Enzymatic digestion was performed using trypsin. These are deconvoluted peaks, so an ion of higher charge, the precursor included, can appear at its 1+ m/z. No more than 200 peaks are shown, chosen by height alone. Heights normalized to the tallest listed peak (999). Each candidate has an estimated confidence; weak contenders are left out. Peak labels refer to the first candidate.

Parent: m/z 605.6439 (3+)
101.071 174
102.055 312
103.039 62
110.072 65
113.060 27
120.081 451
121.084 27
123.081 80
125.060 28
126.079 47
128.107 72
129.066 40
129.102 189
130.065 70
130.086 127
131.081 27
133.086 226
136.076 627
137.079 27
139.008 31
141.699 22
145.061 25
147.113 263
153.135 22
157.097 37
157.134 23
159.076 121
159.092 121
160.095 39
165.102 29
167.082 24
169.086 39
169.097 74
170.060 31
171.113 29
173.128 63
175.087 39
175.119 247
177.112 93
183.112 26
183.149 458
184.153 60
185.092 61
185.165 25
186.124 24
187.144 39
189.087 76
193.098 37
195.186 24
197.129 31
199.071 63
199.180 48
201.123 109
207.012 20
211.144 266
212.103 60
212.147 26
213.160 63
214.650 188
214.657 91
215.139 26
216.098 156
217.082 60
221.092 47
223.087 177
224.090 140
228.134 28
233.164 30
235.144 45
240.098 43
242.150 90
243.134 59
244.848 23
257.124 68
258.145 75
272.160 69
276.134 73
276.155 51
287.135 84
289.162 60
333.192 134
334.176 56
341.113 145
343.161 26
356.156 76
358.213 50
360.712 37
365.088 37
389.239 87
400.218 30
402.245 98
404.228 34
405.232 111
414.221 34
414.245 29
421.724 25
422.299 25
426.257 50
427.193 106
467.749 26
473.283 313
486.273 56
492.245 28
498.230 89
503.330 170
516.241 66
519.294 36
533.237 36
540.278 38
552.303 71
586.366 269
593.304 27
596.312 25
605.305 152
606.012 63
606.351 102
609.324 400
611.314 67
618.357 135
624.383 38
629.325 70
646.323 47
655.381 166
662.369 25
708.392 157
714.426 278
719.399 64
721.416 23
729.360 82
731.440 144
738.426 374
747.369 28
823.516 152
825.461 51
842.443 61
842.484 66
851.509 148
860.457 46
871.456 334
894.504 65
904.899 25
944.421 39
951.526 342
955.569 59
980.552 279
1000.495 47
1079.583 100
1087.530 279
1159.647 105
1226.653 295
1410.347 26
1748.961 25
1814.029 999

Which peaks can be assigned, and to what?
102.055 imm. E
129.102 y1-H2O
130.086 y1-NH3
131.081 a2
136.076 imm. Y
137.079 imm. Y M+1
147.113 y1
159.076 b2
212.103 b3-H2O
216.098 int. ASG
258.145 y2-H2O
276.155 y2
287.135 int. ASGA
334.176 int. GYL
356.156 b5-H2O
389.239 y3
427.193 b6-H2O
492.245 y8-NH3++
498.230 b7-H2O
516.241 b7
552.303 y4
609.324 y5
611.314 b8-H2O
629.325 b8
708.392 y6
871.456 y7
1000.495 y8
1087.530 y9

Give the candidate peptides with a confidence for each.
1. ASASGAALVSEYVGYLEK - confident